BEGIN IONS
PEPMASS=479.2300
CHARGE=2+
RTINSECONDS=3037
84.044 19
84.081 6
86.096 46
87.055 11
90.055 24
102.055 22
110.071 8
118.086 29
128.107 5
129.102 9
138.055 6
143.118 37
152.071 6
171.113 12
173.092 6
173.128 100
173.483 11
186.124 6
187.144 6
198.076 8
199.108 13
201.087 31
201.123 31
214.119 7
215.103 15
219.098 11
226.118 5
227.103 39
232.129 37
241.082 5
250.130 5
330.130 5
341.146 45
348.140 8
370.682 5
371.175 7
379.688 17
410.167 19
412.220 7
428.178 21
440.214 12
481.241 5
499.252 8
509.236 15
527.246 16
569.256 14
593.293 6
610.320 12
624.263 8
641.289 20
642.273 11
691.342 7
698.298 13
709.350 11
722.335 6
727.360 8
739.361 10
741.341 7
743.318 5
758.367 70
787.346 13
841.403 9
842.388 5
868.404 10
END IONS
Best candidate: GLPENVEEA
Probability correct: 99%
Molecular formula: C40H64N10O17
Monoisotopic mass: 956.4451 Da
Precursor mass error: +0.4 ppm
Order not shown by the fragments: G1-L2, P3-V6
Annotated peaks:
ion	m/z
Imm-L/I	86.096
int PEN	341.146
a2	143.118
y2-H2O	201.087
y1	90.055
Imm-E	102.055
Imm-E-H2O	84.044
int PENVE	569.256
int PENVEE	698.298
y7	787.346
b2	171.113
int PENV	440.214
b6	610.320
Imm-N	87.055
y2	219.098
b8	868.404
b7	739.361
y3	348.140
b6-NH3	593.293
b7-NH3	722.335
y3-H2O	330.130

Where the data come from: The sample originates from Homo sapiens. Sample details: run type: fraction series; strain: SK-N-MC expressing HLA-A*02:01; material: cells; health: Ewing sarcoma; treatment: interferon gamma; dose: 100 IU/mL; time: 24 h; extract: HLA class I peptides (bb7.2 immunoprecipitation); fraction: 3. Keep in mind that nobody digested this sample with a protease before measuring it. The fragmentation method was HCD, and the measurements were made on Orbitrap Fusion.